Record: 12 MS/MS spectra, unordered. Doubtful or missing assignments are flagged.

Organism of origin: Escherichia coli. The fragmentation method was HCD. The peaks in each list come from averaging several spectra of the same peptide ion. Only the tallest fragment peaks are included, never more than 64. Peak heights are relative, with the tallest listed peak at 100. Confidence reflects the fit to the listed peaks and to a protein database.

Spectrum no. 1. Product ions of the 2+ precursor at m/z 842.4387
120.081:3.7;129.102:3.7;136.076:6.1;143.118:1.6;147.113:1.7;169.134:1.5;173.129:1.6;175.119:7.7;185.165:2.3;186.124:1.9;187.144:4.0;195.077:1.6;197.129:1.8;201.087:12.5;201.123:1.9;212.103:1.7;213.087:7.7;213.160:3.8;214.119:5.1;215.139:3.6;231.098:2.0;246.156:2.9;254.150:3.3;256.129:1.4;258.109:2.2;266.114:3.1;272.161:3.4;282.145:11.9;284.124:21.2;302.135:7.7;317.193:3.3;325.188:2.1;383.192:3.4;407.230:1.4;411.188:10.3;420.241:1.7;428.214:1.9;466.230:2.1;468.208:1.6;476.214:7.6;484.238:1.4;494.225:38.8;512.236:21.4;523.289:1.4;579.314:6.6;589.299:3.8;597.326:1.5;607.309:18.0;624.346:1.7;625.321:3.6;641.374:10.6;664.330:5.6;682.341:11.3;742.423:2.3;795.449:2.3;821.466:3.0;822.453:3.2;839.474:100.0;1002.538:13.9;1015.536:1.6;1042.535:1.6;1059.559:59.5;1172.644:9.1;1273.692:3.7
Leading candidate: Q[Gln->pyro-Glu]VAETIGYPTPNLAAR [99%]
Modified residues: cyclisation to pyroglutamate on Q1
Bond coverage: 11 of 15
Peak annotations: 136.076 (immonium Y), 175.119 (y1+), 187.144 (int(TI-CO)), 197.129 (int(TI-H2O)), 201.087 (int(AE)), 212.103 (int(PN)), 213.087 (int(ET-H2O)), 215.139 (int(TI)), 231.098 (int(ET)), 246.156 (y2+), 254.150 (a3+), 272.161 (int(TIG)), 282.145 (b3+), 284.124 (int(AET-H2O)), 302.135 (int(AET)), 317.193 (y3+), 325.188 (int(PNL)), 383.192 (a4+), 411.188 (b4+), 420.241 (y8++), 484.238 (a5+), 494.225 (b5-H2O+), 512.236 (b5+), 523.289 (int(PTPNL)), 597.326 (a6+), 607.309 (b6-H2O+), 624.346 (y6-NH3+), 625.321 (b6+), 641.374 (y6+), 664.330 (b7-H2O+), 682.341 (b7+), 742.423 (y7+), 821.466 (y8-H2O+), 822.453 (y8-NH3+), 839.474 (y8+), 1002.538 (y9+), 1042.535 (y10-NH3+), 1059.559 (y10+), 1172.644 (y11+), 1273.692 (y12+)

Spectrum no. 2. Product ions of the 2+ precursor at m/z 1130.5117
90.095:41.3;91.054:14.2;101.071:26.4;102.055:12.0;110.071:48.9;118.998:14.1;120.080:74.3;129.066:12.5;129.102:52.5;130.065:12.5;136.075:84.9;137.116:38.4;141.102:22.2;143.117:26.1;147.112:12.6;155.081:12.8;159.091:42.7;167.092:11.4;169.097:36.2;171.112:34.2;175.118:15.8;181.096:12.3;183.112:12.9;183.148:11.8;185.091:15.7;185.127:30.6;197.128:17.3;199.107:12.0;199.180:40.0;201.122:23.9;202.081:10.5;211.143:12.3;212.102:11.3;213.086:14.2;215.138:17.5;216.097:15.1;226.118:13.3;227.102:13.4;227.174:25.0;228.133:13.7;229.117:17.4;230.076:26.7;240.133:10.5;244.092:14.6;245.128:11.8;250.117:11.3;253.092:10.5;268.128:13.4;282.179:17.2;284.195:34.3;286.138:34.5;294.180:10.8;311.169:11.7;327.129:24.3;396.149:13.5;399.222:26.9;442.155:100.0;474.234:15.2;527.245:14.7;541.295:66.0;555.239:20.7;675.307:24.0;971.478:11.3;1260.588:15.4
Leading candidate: Q[Gln->pyro-Glu]TGGDILCWQGAC[Carbamidomethyl]IVHDEFK [90%]
Modified residues: cyclisation to pyroglutamate on Q1 and carbamidomethylation on C13
Bond coverage: 7 of 19
Peak annotations: 101.071 (immonium Q), 102.055 (immonium E), 110.071 (immonium H), 120.080 (immonium F), 129.102 (y1-H2O+), 147.112 (y1+), 159.091 (immonium W), 185.091 (a2+), 213.086 (b2+), 216.097 (int(TGG)), 230.076 (int(GGD)), 286.138 (int(GDI)), 294.180 (y2+), 327.129 (b4+), 399.222 (int(GDIL)), 442.155 (b5+), 527.245 (a6+), 555.239 (b6+), 675.307 (y5+)

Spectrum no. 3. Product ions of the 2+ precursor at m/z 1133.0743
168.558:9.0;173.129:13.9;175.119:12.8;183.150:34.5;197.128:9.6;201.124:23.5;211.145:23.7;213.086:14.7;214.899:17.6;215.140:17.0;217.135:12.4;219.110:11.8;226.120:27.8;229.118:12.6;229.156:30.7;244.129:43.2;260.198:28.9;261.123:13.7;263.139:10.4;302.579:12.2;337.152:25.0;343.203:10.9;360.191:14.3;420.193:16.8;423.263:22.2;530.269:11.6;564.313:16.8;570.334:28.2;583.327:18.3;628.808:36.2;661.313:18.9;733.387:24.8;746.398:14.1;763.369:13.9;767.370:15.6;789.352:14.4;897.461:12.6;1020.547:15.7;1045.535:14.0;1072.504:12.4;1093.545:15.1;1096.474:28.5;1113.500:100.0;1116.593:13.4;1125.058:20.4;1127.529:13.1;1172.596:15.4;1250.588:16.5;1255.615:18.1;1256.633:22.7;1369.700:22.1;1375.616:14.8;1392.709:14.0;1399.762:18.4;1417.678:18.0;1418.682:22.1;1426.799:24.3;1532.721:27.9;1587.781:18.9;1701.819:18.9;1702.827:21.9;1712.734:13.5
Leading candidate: Q[Gln->pyro-Glu]NKPINGIMNYIYYFYLK [99%]
Modified residues: cyclisation to pyroglutamate on Q1
Bond coverage: 11 of 17
Peak annotations: 260.198 (y2+), 337.152 (b3-NH3+), 423.263 (y3+), 564.313 (b5+), 570.334 (y4+), 628.808 (b11++), 661.313 (b6-NH3+), 733.387 (y5+), 1020.547 (y16++), 1093.545 (b10+), 1172.596 (y8+), 1256.633 (b11+), 1369.700 (b12+), 1417.678 (y10+), 1418.682 (y10+ M+1), 1532.721 (b13+), 1587.781 (y12+), 1701.819 (y13+), 1702.827 (y13+ M+1)

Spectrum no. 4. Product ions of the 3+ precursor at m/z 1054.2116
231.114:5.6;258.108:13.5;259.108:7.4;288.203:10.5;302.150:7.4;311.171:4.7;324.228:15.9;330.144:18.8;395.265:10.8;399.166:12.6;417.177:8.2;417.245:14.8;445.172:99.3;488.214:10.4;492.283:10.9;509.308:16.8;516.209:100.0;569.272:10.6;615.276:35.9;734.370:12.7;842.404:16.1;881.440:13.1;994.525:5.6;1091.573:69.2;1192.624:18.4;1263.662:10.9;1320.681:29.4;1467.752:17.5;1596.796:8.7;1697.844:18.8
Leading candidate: Q[Gln->pyro-Glu]FADAVQVPILANITEFGATPLFTTDELR [99%]
Modified residues: cyclisation to pyroglutamate on Q1
Bond coverage: 18 of 28
Peak annotations: 231.114 (a2+), 258.108 (int(ADA)), 259.108 (b2+), 288.203 (y2+), 302.150 (a3+), 324.228 (int(PIL)), 330.144 (b3+), 395.265 (int(PILA)), 417.177 (a4+), 417.245 (y3+), 445.172 (b4+), 488.214 (a5+), 509.308 (int(PILAN)), 516.209 (b5+), 615.276 (b6+), 734.370 (y6+), 842.404 (b8+), 881.440 (y7+), 994.525 (y8+), 1091.573 (y9+), 1192.624 (y10+), 1263.662 (y11+), 1320.681 (y12+), 1467.752 (y13+), 1596.796 (y14+), 1697.844 (y15+)

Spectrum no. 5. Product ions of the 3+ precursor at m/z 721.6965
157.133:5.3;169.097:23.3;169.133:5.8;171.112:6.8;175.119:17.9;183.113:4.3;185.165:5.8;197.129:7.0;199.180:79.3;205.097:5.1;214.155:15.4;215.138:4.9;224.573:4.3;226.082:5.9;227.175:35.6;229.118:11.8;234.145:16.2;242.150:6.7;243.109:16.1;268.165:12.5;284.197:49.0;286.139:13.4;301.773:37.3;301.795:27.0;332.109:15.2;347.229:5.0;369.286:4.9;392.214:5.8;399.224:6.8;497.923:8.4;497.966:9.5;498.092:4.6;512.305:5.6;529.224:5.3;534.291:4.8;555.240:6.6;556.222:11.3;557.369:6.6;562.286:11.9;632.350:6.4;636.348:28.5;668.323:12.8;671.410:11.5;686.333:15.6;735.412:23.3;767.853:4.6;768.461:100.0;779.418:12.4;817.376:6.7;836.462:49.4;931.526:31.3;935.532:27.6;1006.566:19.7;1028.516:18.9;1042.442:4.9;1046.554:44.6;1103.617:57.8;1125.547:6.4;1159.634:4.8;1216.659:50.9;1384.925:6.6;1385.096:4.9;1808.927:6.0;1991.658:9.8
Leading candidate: QITDDLMN[Deamidated]QPAVTVTNFVR [99%]
Modified residues: deamidation on N8
Bond coverage: 10 of 18
Peak annotations: 175.119 (y1+), 214.155 (a2+), 242.150 (b2+), 268.165 (int(PAV)), 332.109 (int(TDD)), 555.240 (b5-H2O+), 556.222 (b5-NH3+), 636.348 (y5+), 668.323 (b6-H2O+), 686.333 (b6+), 735.412 (y6+), 817.376 (b7+), 836.462 (y7+), 935.532 (y8+), 1006.566 (y9+), 1042.442 (b9-H2O+), 1103.617 (y10+)

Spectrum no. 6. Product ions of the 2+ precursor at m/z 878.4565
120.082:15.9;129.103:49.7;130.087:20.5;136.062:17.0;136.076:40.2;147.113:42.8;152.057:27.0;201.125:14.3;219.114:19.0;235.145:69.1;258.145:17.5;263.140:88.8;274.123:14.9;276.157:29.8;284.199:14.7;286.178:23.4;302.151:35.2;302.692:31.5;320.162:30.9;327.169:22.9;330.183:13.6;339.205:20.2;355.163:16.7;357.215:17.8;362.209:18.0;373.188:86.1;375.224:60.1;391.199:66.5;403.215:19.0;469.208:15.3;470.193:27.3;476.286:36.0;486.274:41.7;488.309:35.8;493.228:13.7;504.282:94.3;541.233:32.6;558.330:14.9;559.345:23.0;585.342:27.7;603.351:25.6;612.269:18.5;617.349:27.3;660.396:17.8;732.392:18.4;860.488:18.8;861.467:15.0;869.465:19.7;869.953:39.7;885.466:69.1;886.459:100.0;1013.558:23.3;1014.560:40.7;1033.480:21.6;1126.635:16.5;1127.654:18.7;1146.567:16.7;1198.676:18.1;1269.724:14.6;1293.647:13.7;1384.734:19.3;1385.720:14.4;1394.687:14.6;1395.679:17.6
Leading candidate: QSGVDAAIKPGN[Deamidated]TLPMR [99%]
Modified residues: deamidation on N12
Bond coverage: 9 of 16
Peak annotations: 355.163 (b4-NH3+), 403.215 (y3+), 469.208 (b5-H2O+), 470.193 (b5-NH3+), 504.282 (b11-NH3++), 541.233 (b6-NH3+), 612.269 (b7-NH3+), 617.349 (y5+), 732.392 (y6+), 869.465 (precursor-H2O++), 869.953 (precursor-NH3++), 886.459 (y8+), 1014.560 (y9+), 1127.654 (y10+), 1198.676 (y11+), 1269.724 (y12+), 1384.734 (y13+), 1385.720 (y13+ M+1)

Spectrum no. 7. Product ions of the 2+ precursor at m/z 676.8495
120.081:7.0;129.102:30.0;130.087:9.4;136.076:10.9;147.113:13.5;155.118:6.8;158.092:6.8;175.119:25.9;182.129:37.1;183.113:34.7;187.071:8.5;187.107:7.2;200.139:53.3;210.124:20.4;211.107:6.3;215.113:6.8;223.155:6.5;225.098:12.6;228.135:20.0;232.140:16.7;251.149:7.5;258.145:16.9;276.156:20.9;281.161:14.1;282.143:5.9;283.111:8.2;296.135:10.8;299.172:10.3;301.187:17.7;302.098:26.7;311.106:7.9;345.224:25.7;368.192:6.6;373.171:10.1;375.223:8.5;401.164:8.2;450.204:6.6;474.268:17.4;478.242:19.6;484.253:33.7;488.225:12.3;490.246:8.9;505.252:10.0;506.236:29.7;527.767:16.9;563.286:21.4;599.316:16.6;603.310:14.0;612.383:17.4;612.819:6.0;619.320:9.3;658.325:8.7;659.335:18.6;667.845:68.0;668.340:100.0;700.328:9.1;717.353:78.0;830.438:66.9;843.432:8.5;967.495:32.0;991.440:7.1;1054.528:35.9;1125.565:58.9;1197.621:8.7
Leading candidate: QVASHINEEIGR [99%]
Modified residues: none
Bond coverage: 11 of 11
Peak annotations: 158.092 (y1-NH3+), 175.119 (y1+), 200.139 (a2+), 210.124 (b2-H2O+), 211.107 (b2-NH3+), 215.113 (y2-NH3+), 223.155 (int(HI-CO)), 225.098 (int(SH)), 228.135 (b2+), 232.140 (y2+), 251.149 (int(HI)), 258.145 (int(VAS)), 281.161 (b3-H2O+), 282.143 (b3-NH3+), 296.135 (int(ASH)), 299.172 (b3+), 345.224 (y3+), 368.192 (b4-H2O+), 474.268 (y4+), 484.253 (y8++), 505.252 (b5-H2O+), 506.236 (b5-NH3+), 527.767 (y9++), 563.286 (y10++), 603.310 (y5+), 612.819 (y11++), 619.320 (b6-NH3+), 667.845 (precursor-H2O++), 668.340 (precursor-NH3++), 700.328 (y6-NH3+), 717.353 (y6+), 830.438 (y7+), 967.495 (y8+), 991.440 (b9-NH3+), 1054.528 (y9+), 1125.565 (y10+)

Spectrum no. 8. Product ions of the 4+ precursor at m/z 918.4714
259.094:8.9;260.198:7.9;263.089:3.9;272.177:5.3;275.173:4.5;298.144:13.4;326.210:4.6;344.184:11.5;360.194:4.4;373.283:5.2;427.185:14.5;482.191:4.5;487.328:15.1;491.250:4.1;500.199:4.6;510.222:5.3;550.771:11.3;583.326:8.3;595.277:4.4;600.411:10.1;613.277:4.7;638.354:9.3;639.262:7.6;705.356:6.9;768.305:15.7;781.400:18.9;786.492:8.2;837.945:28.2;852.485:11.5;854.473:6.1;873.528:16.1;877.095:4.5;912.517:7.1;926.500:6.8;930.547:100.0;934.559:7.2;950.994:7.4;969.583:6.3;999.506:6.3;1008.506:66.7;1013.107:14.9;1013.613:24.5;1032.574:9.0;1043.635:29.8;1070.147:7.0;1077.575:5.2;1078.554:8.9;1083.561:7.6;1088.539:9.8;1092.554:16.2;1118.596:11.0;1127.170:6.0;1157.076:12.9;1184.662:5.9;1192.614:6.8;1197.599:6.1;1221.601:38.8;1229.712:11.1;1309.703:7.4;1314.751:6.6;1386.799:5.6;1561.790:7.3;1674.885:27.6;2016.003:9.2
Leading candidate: Q[Gln->pyro-Glu]TGETLKINILDHDIPEDPAEEWLGSWINLLK [99%]
Modified residues: cyclisation to pyroglutamate on Q1
Bond coverage: 18 of 31
Peak annotations: 259.094 (int(EE)), 260.198 (y2+), 298.144 (int(PAE)), 344.184 (int(ETL)), 373.283 (y3+), 427.185 (int(PAEE)), 482.191 (b5-H2O+), 487.328 (y4+), 500.199 (b5+), 510.222 (int(PEDPA)), 595.277 (b6-H2O+), 600.411 (y5+), 639.262 (int(PEDPAE)), 781.400 (b14++), 786.492 (y6+), 837.945 (b15++), 854.473 (b8+), 873.528 (y7+), 930.547 (y8+), 950.994 (b17++), 999.506 (b18-H2O++), 1008.506 (b18++), 1043.635 (y9+), 1092.554 (b20++), 1157.076 (b21++), 1221.601 (b22++), 1229.712 (y10+), 1309.703 (b12+), 1561.790 (b14+), 1674.885 (b15+), 2016.003 (b18+)

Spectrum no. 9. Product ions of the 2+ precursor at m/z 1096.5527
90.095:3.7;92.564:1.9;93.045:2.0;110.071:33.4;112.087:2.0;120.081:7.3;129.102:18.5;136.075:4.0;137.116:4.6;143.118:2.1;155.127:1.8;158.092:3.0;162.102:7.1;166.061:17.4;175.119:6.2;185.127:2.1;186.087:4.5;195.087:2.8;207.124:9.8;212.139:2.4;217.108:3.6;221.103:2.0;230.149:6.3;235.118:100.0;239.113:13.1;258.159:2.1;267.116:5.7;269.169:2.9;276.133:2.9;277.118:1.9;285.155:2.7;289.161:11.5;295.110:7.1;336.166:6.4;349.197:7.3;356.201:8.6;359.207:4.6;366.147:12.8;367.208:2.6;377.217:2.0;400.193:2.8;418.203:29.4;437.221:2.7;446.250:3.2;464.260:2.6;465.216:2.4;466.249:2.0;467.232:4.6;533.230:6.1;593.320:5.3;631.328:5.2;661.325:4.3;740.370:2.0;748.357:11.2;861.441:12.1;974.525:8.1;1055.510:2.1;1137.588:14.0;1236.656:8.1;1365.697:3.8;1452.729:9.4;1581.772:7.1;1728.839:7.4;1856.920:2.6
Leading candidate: PHTKFESEVYILSKDEGGR [99%]
Modified residues: none
Bond coverage: 16 of 18
Peak annotations: 110.071 (immonium H), 112.087 (immonium R-NH3), 120.081 (immonium F), 136.075 (immonium Y), 158.092 (y1-NH3+), 175.119 (y1+), 207.124 (a2+), 212.139 (int(TK-H2O)), 217.108 (b2-H2O+), 221.103 (int(HT-H2O)), 230.149 (int(TK)), 235.118 (b2+), 239.113 (int(HT)), 277.118 (int(FE)), 289.161 (y3+), 336.166 (b3+), 349.197 (int(HTK-H2O)), 359.207 (int(TKF-H2O)), 367.208 (int(HTK)), 377.217 (int(TKF)), 400.193 (y4-H2O+), 418.203 (y4+), 446.250 (b4-H2O+), 464.260 (b4+), 533.230 (y5+), 593.320 (b5-H2O+), 661.325 (y6+), 740.370 (b6+), 748.357 (y7+), 861.441 (y8+), 974.525 (y9+), 1055.510 (b9+), 1137.588 (y10+), 1236.656 (y11+), 1365.697 (y12+), 1452.729 (y13+), 1581.772 (y14+), 1728.839 (y15+), 1856.920 (y16+)

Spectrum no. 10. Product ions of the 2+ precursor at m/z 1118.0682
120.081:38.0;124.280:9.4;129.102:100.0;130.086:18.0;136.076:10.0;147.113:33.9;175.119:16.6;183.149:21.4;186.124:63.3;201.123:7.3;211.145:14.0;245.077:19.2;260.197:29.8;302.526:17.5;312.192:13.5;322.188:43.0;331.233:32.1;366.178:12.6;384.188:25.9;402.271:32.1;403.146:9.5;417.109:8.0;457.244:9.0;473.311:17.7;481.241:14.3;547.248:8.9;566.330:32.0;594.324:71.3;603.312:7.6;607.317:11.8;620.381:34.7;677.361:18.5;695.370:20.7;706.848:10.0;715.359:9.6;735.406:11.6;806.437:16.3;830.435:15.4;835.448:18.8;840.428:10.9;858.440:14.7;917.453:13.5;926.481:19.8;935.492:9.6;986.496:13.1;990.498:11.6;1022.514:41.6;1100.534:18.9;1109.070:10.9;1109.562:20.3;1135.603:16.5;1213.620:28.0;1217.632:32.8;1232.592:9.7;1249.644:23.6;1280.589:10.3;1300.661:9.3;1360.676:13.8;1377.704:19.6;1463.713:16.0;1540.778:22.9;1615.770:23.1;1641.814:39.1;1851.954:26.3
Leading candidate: Q[Gln->pyro-Glu]SGKPITYQNLSEADFAAALK [99%]
Modified residues: cyclisation to pyroglutamate on Q1
Bond coverage: 17 of 20
Peak annotations: 120.081 (immonium F), 129.102 (y1-H2O+), 130.086 (y1-NH3+), 136.076 (immonium Y), 147.113 (y1+), 183.149 (int(PI-CO)), 186.124 (int(GK)), 201.123 (int(LS)), 211.145 (int(PI)), 260.197 (y2+), 312.192 (int(PIT)), 331.233 (y3+), 366.178 (b4-H2O+), 384.188 (b4+), 402.271 (y4+), 403.146 (int(SEAD)), 473.311 (y5+), 481.241 (b5+), 566.330 (a6+), 594.324 (b6+), 603.312 (int(PITYQ)), 607.317 (b11++), 620.381 (y6+), 677.361 (b7-H2O+), 695.370 (b7+), 706.848 (b13-NH3++), 715.359 (b13++), 735.406 (y7+), 806.437 (y8+), 830.435 (a8+), 840.428 (b8-H2O+), 858.440 (b8+), 917.453 (b17++), 926.481 (y17++), 935.492 (y9+), 986.496 (b9+), 1022.514 (y10+), 1100.534 (b10+), 1109.070 (precursor-H2O++), 1109.562 (precursor-NH3++), 1135.603 (y11+), 1213.620 (b11+), 1249.644 (y12+), 1300.661 (b12+), 1360.676 (y13-NH3+), 1377.704 (y13+), 1540.778 (y14+), 1615.770 (b15+), 1641.814 (y15+), 1851.954 (y17+)

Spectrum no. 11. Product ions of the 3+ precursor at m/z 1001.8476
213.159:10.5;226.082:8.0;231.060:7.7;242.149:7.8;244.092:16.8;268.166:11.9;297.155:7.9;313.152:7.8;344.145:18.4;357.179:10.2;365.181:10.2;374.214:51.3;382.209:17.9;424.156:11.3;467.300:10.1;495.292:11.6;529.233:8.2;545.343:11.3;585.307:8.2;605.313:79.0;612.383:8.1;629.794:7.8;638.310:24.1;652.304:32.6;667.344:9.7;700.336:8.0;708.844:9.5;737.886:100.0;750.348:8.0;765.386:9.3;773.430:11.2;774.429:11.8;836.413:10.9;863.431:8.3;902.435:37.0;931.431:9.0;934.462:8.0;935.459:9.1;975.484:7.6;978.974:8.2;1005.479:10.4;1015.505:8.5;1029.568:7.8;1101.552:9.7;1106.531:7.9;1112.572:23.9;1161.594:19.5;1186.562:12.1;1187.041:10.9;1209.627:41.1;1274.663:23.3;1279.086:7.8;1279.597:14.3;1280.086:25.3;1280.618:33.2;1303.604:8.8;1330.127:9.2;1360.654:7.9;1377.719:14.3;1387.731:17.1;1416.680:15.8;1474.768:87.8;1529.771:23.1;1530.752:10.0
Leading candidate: PIGNLGN[Deamidated]NVN[Deamidated]GNHLIPPAPPLPSQTDGAAR [60%] or PIGNLGN[Deamidated]N[Deamidated]VNGNHLIPPAPPLPSQTDGAAR [10%] or PIGNLGN[Deamidated]NVNGN[Deamidated]HLIPPAPPLPSQTDGAAR [10%]
The doubt is over which residue is modified.
Peak annotations for the leading candidate: 244.092 (int(DGA)), 268.166 (b3+), 313.152 (int(PSQ)), 365.181 (b4-NH3+), 374.214 (y4+), 382.209 (b4+), 424.156 (int(N[Deamidated]GNH)), 467.300 (a5+), 495.292 (b5+), 529.233 (int(PSQTD)), 605.313 (y12++), 652.304 (b13++), 667.344 (b7+), 700.336 (y7-H2O+), 708.844 (b14++), 737.886 (y15++), 765.386 (b15++), 863.431 (b9-NH3+), 902.435 (y9+), 1015.505 (y10+), 1112.572 (y11+), 1209.627 (y12+), 1303.604 (b13+), 1377.719 (y14+), 1416.680 (b14+), 1474.768 (y15+), 1529.771 (b15+), 1530.752 (b15+ M+1)

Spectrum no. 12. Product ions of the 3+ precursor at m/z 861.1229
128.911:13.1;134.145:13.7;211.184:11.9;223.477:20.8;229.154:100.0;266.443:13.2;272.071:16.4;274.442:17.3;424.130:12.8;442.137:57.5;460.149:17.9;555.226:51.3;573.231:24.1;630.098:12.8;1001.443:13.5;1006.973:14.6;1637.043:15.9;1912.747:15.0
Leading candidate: Q[Gln->pyro-Glu]C[Carbamidomethyl]STLLNTIELATLGATLAAGGVNPL [60%]
Peak annotations: 229.154 (y2+), 272.071 (b2+), 442.137 (b4-H2O+), 460.149 (b4+), 555.226 (b5-H2O+), 573.231 (b5+)